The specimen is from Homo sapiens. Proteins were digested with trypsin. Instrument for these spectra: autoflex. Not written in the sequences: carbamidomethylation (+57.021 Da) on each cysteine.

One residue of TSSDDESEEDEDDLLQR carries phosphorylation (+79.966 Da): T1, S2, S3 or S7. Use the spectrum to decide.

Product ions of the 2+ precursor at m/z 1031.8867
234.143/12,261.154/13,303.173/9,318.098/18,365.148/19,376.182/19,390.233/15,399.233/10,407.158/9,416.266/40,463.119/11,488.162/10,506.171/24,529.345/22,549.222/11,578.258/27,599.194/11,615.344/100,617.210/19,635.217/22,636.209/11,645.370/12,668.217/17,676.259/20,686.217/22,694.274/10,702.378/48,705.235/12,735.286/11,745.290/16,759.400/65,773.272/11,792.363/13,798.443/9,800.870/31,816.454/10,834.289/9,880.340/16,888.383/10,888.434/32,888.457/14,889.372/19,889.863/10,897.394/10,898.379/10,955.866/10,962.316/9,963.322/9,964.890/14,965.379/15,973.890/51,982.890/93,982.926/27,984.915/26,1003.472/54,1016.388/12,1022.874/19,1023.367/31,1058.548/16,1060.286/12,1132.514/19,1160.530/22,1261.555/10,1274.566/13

Modified at S7: TSSDDES(ph)EEDEDDLLQR. S7 accounts for b5 at 506.171 and b6 at 635.217, which S3 cannot do. Putting the modification on S7 matches b5 at 506.171 and b6 at 635.217; putting it on S2 does not. The ions b5 at 506.171 and b6 at 635.217 fit S7 and not T1.

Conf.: 0.95
Fragment assignments:
m/z 982.890: precursor-H3PO4(2+)
m/z 759.400: y6
m/z 1003.472: y8
m/z 416.266: y3
m/z 888.434: y7
m/z 1023.367: precursor-NH3(2+)
m/z 506.171: b5
m/z 529.345: y4
m/z 635.217: b6
m/z 1022.874: precursor-H2O(2+)
m/z 617.210: b6-H2O
m/z 1132.514: y9
m/z 1060.286: b9
m/z 488.162: b5-H2O
m/z 399.233: y3-NH3
m/z 1261.555: y10
m/z 303.173: y2
m/z 962.316: b9-H3PO4
m/z 963.322: b9-H3PO4 13C